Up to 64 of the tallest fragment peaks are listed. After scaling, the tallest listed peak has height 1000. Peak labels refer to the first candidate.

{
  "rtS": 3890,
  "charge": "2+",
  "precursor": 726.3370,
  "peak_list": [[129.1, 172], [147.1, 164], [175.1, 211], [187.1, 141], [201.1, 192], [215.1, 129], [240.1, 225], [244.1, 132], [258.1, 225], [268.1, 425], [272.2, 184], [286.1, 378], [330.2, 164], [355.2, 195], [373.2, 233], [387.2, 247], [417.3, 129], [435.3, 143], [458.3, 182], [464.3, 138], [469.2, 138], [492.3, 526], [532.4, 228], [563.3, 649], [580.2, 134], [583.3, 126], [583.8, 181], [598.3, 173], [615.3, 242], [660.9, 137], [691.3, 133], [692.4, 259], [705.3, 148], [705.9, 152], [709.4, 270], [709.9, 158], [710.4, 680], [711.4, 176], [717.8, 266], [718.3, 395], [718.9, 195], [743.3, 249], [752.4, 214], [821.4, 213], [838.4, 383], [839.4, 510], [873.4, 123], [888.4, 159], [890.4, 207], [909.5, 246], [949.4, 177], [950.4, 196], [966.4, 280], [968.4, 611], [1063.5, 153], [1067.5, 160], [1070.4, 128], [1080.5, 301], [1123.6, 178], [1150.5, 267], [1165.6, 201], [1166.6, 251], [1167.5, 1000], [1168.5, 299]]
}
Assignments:
y4 532.4
y6 752.4
y1 175.1
y2 or b4 272.2
y11 1123.6
y3 435.3
a3 187.1
a4 244.1
y3-H2O 417.3
b3 215.1
First choice: [Carbamyl]-GGGGGGSGGIGYPYPR
Posterior probability: 30%
Could also be: other, probability 70%
Precursor neutral mass: 1450.659 Da

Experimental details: The sample under study is from Homo sapiens. The peptides come from proteins digested with trypsin. Acquisition: HCD on Orbitrap Fusion Lumos. MS2 resolution: low (0.5 m/z tolerance).